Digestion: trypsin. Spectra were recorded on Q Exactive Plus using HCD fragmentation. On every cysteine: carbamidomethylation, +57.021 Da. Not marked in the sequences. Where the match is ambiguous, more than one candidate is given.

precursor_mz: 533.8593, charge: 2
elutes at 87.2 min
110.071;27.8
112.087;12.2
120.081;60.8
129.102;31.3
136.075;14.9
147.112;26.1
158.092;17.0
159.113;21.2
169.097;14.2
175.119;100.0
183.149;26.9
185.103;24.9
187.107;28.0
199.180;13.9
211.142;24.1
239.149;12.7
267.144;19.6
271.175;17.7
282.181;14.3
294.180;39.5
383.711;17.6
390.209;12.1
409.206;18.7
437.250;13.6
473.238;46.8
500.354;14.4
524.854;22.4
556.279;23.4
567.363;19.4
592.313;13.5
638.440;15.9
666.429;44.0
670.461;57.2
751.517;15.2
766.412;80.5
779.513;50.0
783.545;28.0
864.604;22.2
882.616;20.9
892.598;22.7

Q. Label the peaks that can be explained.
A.
m/z 112.087: imm. R-NH3
m/z 158.092: y1-NH3+
m/z 175.119: y1+
m/z 185.103: b1+
m/z 267.144: b2-NH3+
m/z 271.175: y2-NH3+
m/z 437.250: b4-NH3+
m/z 500.354: y4+
m/z 524.854: prec-H2O++
m/z 567.363: b5+
m/z 666.429: b6+
m/z 670.461: y6+
m/z 751.517: a7+
m/z 779.513: b7+
m/z 783.545: y7+
m/z 864.604: a8+
m/z 882.616: y8+
m/z 892.598: b8+

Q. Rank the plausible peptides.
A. (+27.99)-RVLGLVLLR - 85%